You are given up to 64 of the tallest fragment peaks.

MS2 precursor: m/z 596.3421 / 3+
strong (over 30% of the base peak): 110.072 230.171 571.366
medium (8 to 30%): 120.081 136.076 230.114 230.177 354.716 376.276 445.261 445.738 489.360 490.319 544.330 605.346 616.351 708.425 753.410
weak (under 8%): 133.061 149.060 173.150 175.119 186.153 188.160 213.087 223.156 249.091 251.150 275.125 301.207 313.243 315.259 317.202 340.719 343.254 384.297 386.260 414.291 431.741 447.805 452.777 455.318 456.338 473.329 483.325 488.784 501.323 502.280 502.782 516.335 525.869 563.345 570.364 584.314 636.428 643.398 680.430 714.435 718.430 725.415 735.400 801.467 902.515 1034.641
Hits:
- (tmt)-ILDHLTM(ox)IDNK(tmt) (confidence 99%)
Cleavages seen: 8 of 10
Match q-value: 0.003
Protein: Cytoskeleton-associated protein 5 (CKAP5, Q14008)
Protein positions: 1775-1785
Species: Homo sapiens
Observed mass: 1786.004 Da
Order not shown by the fragments: L5-M7
Annotation: 110.072 (imm(H)), 230.171 (cleaved tag), 315.259 (a1), 343.254 (b1), 354.716 (b4²⁺), 376.276 (y1), 452.777 (b6-H2O²⁺), 456.338 (b2), 490.319 (y2), 571.366 (b3), 605.346 (y3), 680.430 (a4), 708.425 (b4), 718.430 (y4), 801.467 (y5-CH4SO), 902.515 (y6-CH4SO)
Looks chimeric with: (tmt)-SQVVAGTNYFIK(tmt) (3+, m/z 595.68): 445.261 (b2), 489.360 (y2), 544.330 (b3), 636.428 (y3), 643.398 (b4), 714.435 (b5)

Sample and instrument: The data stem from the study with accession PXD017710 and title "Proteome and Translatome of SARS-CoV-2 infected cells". Species: Homo sapiens. Sample details: run type: fraction series; material: cells; fraction: 7. enzyme=trypsin. Instrument and fragmentation method: Q Exactive HF, HCD.